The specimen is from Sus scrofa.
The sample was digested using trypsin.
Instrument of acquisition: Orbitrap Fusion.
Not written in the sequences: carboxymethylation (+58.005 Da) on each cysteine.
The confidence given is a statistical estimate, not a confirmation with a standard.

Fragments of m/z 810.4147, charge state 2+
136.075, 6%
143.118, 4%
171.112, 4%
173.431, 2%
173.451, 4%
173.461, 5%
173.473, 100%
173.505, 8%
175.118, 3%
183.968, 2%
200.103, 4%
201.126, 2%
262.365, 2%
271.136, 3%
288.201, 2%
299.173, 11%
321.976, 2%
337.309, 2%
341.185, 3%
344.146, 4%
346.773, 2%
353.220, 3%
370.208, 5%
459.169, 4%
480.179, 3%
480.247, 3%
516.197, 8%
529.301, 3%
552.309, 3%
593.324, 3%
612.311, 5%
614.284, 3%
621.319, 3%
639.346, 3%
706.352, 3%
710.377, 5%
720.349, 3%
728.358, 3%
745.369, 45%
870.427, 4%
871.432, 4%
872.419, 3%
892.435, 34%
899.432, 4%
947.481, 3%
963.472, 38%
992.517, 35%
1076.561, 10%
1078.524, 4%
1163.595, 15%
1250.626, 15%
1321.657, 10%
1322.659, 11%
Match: VAQASSLAFPCAQLR, 99%
PTMs: only the fixed ones; Chemical formula: C70H114N20O22S; Calculated mass: 1618.8137 Da; Share of listed intensity explained: 47%; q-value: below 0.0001; Order not fixed by the main ion series: V1-A2, P10-Q13
Matched peaks: 143.12 [a2], 171.11 [b2], 175.12 [y1], 200.10 [internal AQ], 201.13 [internal SL], 288.20 [y2], 299.17 [b3], 370.21 [b4], 639.35 [b7-H2O], 710.38 [b8-H2O], 745.37 [y6], 892.44 [y7], 963.47 [y8], 1076.56 [y9], 1163.60 [y10], 1250.63 [y11], 1321.66 [y12], 1322.66 [y12 M+1]